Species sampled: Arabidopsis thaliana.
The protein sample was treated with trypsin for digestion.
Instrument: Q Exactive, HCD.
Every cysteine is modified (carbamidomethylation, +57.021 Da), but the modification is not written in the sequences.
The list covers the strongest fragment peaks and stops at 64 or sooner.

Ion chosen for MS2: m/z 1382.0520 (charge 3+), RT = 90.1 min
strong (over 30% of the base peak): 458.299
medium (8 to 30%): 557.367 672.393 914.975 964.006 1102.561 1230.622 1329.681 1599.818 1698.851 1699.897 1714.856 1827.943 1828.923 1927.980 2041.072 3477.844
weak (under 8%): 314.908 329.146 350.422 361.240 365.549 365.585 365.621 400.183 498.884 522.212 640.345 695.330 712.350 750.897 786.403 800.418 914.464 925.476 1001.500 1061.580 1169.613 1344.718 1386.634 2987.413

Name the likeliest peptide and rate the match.
AQEAVVNGRPFSETLVEVLYNINEQLQTDDVDVPLTK
Match confidence: 90%
Alternative assignments: -

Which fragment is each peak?
b3 at 329.146, y3 at 361.240, b4 at 400.183, y4 at 458.299, y5 at 557.367, y6 at 672.393, b7-NH3 at 695.330, b7 at 712.350, b15++ at 800.418, b17++ at 914.464, b9 at 925.476, b18++ at 964.006, y9 at 1001.500, y10 at 1102.561, b11 at 1169.613, y11 at 1230.622, y23++ at 1329.681, b15 at 1599.818, b16 at 1698.851, y15 at 1714.856, b17 at 1827.943

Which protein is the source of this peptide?
ATP synthase gamma chain 1, chloroplastic (ATPC1, Q01908), residues 84 to 120; number of other genes with the same peptide: 1.

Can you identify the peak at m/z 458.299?
At m/z 458.299 the ion is y4, which denotes the last 4 residues (PLTK), charge 1+.

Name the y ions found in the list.
y3, y4, y5, y6, y9, y10, y11, y15 and y23.